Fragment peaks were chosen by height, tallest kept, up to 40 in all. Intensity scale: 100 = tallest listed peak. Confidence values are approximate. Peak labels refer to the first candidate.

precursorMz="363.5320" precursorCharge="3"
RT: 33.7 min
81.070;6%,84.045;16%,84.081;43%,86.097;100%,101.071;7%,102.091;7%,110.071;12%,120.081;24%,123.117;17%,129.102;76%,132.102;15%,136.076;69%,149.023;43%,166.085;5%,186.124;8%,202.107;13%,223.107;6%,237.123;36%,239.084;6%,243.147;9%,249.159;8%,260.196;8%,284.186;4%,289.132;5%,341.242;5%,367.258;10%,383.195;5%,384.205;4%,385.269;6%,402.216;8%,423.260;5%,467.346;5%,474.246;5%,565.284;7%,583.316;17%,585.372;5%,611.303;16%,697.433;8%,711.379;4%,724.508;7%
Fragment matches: 132.102 y1, 260.196 y2, 423.260 y3, 237.123 a2, 289.132 internal CGK, 402.216 internal CGKI, 84.081 imm K-NH3, 86.097 imm L/I, 136.076 imm Y
Call: TYCGKIYKI
Confidence: 90%
PTMs: none
Molecular formula: C51H81N11O13S
Monoisotopic mass: 1087.5736 Da
Error: +0.5 ppm
Share of listed intensity explained: 44%
Organism: Homo sapiens
Order taken from the database: T1-I6

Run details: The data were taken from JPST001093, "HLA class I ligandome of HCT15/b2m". Species sampled: Homo sapiens. The samples were not digested with a protease. These spectra were measured on Q Exactive.